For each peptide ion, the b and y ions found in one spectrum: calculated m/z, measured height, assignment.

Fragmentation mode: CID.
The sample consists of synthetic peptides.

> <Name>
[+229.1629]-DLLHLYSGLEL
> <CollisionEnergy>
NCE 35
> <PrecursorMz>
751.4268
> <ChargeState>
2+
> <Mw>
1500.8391
[685.880,100] (b10++)
[564.816,30] (b8++)
[621.358,30] (b9++)
[708.424,16] (b4)
[821.508,13] (b5)
[984.572,13] (b6)
[536.305,9] (b7++)
[571.365,9] (b3)
[492.789,8] (b6++)
[411.258,5] (b5++)
[681.345,5] (y6)
[931.488,4] (y8)
[345.197,2] (b1)
[458.281,2] (b2)
[518.282,2] (y5)
[794.429,2] (y7)
[1071.604,2] (b7)
[1157.656,2] (y10)
[1241.709,2] (b9)
[579.332,1] (y10++)
[1044.572,1] (y9)
[1128.625,1] (b8)

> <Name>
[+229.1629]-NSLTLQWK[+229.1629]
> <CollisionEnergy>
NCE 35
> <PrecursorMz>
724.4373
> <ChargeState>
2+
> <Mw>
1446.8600
[562.355,100] (y2)
[886.520,93] (b6)
[904.545,78] (y5)
[690.414,64] (y3)
[645.377,62] (b4)
[376.276,57] (y1)
[803.498,56] (y4)
[1104.661,51] (y7)
[544.329,49] (b3)
[758.461,46] (b5)
[1072.599,37] (b7)
[431.245,34] (b2)
[1017.629,34] (y6)
[344.213,26] (b1)

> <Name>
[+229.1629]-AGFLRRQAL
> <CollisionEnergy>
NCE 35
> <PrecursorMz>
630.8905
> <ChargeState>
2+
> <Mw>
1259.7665
[565.343,100] (b8++)
[465.795,30] (b6++)
[529.825,27] (b7++)
[487.299,19] (y4)
[774.482,11] (b5)
[505.297,9] (b3)
[618.381,6] (b4)
[301.207,5] (b1)
[358.229,4] (b2)
[480.791,3] (y8++)
[756.484,3] (y6)
[930.583,3] (b6)
[960.574,3] (y8)
[387.745,2] (b5++)
[452.280,2] (y7++)
[643.400,2] (y5)
[331.198,1] (y3)
[903.552,1] (y7)

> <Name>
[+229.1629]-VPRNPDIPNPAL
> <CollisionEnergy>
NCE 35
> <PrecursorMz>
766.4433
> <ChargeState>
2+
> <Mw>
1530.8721
[700.896,100] (b11++)
[908.515,97] (b6)
[1203.648,93] (y11)
[1021.599,66] (b7)
[616.851,63] (b9++)
[1232.695,37] (b9)
[624.372,36] (y6)
[454.761,35] (b6++)
[511.287,34] (y5)
[329.239,27] (b1)
[665.377,27] (b10++)
[300.192,24] (y3)
[696.435,12] (b4)
[559.830,8] (b8++)
[836.451,7] (y8)
[602.328,6] (y11++)
[582.393,4] (b3)
[414.235,2] (y4)
[739.398,1] (y7)
[950.494,1] (y9)
[1106.595,1] (y10)

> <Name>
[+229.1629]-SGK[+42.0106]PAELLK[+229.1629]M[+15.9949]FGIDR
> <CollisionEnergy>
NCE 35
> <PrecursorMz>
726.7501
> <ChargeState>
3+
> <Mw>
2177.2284
[1002.566,100] (b14++)
[712.948,29] (b9++)
[544.329,28] (b3)
[786.465,27] (b10++)
[669.394,18] (y9++)
[841.462,18] (b6)
[817.961,17] (y12++)
[754.355,12] (y6)
[859.999,9] (b11++)
[945.052,7] (b13++)
[607.320,6] (y5)
[954.546,6] (b7)
[230.629,5] (y4++)
[888.510,5] (b12++)
[931.524,5] (y14++)
[460.251,4] (y4)
[712.419,4] (b5)
[317.202,3] (b1)
[612.852,3] (y8++)
[1067.630,3] (b8)
[272.668,2] (b3++)
[290.146,2] (y2)
[356.713,2] (b5++)
[421.234,2] (b6++)
[556.310,2] (y7++)
[641.382,2] (b4)
[903.013,2] (y13++)
[1111.613,2] (y7)
[321.195,1] (b4++)
[374.224,1] (b2)
[477.777,1] (b7++)
[1224.697,1] (y8)

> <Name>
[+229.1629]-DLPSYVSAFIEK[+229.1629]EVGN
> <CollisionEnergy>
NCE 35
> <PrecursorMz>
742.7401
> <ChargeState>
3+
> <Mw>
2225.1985
[969.535,100] (b13++)
[904.494,56] (y6)
[991.530,19] (b7)
[1047.580,11] (b15++)
[775.451,9] (y5)
[1062.567,7] (b8)
[418.193,6] (y4)
[289.151,4] (y3)
[458.281,4] (b2)
[642.366,4] (b4)
[1019.069,4] (b14++)
[1164.646,4] (y8)
[1209.635,4] (b9)
[711.396,2] (y11++)
[805.429,2] (b5)
[1017.578,2] (y7)

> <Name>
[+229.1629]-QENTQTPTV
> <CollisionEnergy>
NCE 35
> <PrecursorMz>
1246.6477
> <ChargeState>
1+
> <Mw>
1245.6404
[931.468,100] (b6)
[830.421,57] (b5)
[1129.569,14] (b8)
[702.362,13] (b4)
[601.314,10] (b3)
[487.271,8] (b2)
[358.229,2] (b1)
[1028.521,1] (b7)

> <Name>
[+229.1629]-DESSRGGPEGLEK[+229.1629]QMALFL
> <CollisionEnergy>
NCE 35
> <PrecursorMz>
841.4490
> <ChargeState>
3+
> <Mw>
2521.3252
[572.775,100] (b9++)
[722.391,100] (y6)
[1089.575,69] (y18++)
[1025.054,62] (y17++)
[1066.046,62] (b16++)
[1122.588,62] (b17++)
[804.405,56] (b5)
[900.978,44] (b13++)
[1030.528,37] (b15++)
[345.197,31] (b1)
[1079.648,31] (y7)
[1378.797,31] (y10)
[601.286,25] (b10++)
[474.240,19] (b2)
[508.254,19] (b8++)
[657.828,19] (b11++)
[965.008,19] (b14++)
[1144.543,19] (b9)
[279.170,12] (y2)
[402.706,12] (b5++)
[459.728,12] (b7++)
[648.304,12] (b4)
[1196.123,12] (b18++)
[1443.691,12] (b12)
[561.272,6] (b3)
[802.950,6] (y12++)
[918.448,6] (b7)
[938.022,6] (y15++)

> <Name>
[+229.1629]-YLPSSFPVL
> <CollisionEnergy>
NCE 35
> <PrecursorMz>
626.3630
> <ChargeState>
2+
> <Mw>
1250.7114
[924.503,100] (b6)
[328.223,50] (y3)
[506.318,6] (b2)
[777.434,6] (b5)
[475.292,5] (y4)
[746.408,4] (y7)
[562.324,3] (y5)
[690.402,3] (b4)
[603.370,2] (b3)
[1120.624,1] (b8)